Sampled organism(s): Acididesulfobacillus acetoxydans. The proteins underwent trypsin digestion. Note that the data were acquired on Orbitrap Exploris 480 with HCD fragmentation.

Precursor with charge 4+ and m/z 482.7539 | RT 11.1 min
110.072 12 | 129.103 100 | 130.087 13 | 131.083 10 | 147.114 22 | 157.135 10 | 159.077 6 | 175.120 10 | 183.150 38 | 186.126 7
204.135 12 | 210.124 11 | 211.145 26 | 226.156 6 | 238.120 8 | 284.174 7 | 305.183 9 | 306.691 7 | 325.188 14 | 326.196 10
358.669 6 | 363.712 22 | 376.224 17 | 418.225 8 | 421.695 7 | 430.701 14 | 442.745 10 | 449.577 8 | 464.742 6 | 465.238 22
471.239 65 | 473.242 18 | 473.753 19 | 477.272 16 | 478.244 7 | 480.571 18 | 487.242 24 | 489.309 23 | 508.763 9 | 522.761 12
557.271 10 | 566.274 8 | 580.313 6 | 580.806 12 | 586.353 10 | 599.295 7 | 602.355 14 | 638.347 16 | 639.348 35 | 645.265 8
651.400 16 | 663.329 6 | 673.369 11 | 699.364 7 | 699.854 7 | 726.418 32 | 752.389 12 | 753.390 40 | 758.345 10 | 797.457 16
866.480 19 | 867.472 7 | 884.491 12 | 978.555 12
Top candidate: SKNRDDGSLASAGT(-18.01)PLATGK
Posterior probability: 85%
Theoretical neutral mass: 1926.9759 Da
Precursor error: +5.5 ppm
Share of listed intensity explained: 45%
Organism: Acididesulfobacillus acetoxydans
Neutral mass: 1926.986 Da
Matched peaks: 147.11 y1, 204.14 y2, 305.18 y3, 376.22 y4, 489.31 y5, 586.35 y6, 726.42 y8, 363.71 y8++, 797.46 y9, 884.49 y10, 442.75 y10++, 358.67 b6++, 430.70 b8++, 487.24 b9++, 522.76 b10++, 566.27 b11++, 480.57 b15+++, 129.10 y1-H2O, 130.09 y1-NH3, 186.13 y2-H2O, 326.20 y7-H2O++, 866.48 y10-H2O, 867.47 y10-NH3, 421.70 b8-H2O++, 557.27 b11-H2O++, 478.24 parent-H2O++++, 238.12 int. GT(-18.01)P